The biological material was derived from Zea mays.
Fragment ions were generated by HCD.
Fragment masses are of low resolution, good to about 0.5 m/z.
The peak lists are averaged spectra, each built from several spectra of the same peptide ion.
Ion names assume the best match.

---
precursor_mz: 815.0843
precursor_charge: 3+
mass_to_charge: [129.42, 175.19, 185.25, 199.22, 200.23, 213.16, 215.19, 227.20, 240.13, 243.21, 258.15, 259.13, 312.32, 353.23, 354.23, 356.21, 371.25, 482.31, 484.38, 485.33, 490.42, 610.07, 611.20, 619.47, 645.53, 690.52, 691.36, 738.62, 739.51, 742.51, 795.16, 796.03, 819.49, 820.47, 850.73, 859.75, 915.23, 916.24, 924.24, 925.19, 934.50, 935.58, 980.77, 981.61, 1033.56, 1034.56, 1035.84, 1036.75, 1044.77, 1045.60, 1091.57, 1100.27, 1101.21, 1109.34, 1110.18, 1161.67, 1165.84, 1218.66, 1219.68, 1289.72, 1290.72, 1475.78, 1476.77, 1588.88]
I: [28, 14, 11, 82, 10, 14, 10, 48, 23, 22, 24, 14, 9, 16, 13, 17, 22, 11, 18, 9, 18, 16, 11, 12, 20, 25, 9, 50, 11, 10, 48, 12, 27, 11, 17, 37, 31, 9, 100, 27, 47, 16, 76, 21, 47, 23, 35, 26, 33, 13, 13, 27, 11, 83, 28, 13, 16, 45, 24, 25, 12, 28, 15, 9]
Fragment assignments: [(175.19, "y1+ +R"), (490.42, "y4+ +ALM"), (619.47, "y5+ +E"), (690.52, "y6+ +A"), (819.49, "y7+ +E"), (934.50, "y8+ +D"), (1033.56, "y9+ +V"), (1161.67, "y10+ +K"), (1218.66, "y11+ +G"), (610.07, "y11++"), (1289.72, "y12+ +A"), (645.53, "y12++"), (1475.78, "y14+ +GE"), (738.62, "y14++"), (1588.88, "y15+ +L"), (795.16, "y15++"), (859.75, "y16++ +E"), (924.24, "y17++ +E"), (980.77, "y18++ +I"), (1044.77, "y19++ +Q"), (1109.34, "y20++ +E"), (1165.84, "y21++ +L"), (227.20, "b2+ +LL"), (356.21, "b3+ +E"), (484.38, "b4+ +Q"), (915.23, "y17-H2O++"), (1100.27, "y20-H2O++"), (199.22, "a2+"), (691.36, "y6+ iso1"), (820.47, "y7+ iso1"), (935.58, "y8+ iso1"), (1034.56, "y9+ iso1"), (1219.68, "y11+ iso1"), (1290.72, "y12+ iso1"), (1476.77, "y14+ iso1")]
Candidate: LLEQIEELGEAGKVDEAEALMR (99%)
Share of listed intensity explained: 70%
Residues the ladder does not order: G9-E10, A19-M21